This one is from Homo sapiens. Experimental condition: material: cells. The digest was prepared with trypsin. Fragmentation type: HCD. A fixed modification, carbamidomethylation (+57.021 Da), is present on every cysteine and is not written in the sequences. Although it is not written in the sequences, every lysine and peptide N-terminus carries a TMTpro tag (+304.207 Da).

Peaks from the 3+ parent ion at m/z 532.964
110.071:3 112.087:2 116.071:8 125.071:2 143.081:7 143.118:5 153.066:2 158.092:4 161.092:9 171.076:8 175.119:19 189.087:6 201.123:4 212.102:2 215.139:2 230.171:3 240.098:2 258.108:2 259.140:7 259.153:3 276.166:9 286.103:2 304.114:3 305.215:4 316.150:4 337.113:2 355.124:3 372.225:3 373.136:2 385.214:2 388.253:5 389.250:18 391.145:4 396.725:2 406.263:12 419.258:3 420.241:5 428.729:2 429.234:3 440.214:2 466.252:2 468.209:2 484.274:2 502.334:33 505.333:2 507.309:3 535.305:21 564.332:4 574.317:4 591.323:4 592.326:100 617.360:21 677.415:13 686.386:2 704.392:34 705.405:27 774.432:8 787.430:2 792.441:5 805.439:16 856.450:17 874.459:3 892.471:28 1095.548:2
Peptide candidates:
- TEGISTSDIITR - 0.99
Modified residues: only the fixed ones; Chemical formula: C61[13C]7H118N16[15N]2O25; Monoisotopic mass: 1595.8691 Da; Bond coverage: 11 of 11; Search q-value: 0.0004; Precursor neutral mass: 1595.870 Da
Annotation: y1 at 175.119, y2 at 276.166, y3 at 389.250, y4 at 502.334, y5 at 617.360, y6 at 704.392, y7 at 805.439, y8 at 892.471, b1 at 406.263, b2 at 535.305, b3 at 592.326, b4 at 705.405, b5 at 792.441, b8 at 1095.548, y1-17 at 158.092, y2-17 at 259.140, y3-17 at 372.225, y6-18 at 686.386, y7-18 at 787.430, y8-18 at 874.459, b3-18 at 574.317, b5-18 at 774.432, a2 at 507.309, a3 at 564.332, a4 at 677.415, internal-ST-28 at 161.092, internal-ST-18 at 171.076, internal-ST at 189.087, internal-IS at 201.123, internal-IT at 215.139, internal-TSD-18 at 286.103, internal-TSD at 304.114, internal-SDI at 316.150, internal-STSD at 391.145, internal-SDII at 429.234, immonium R-17 at 112.087, cleaved tag at 305.215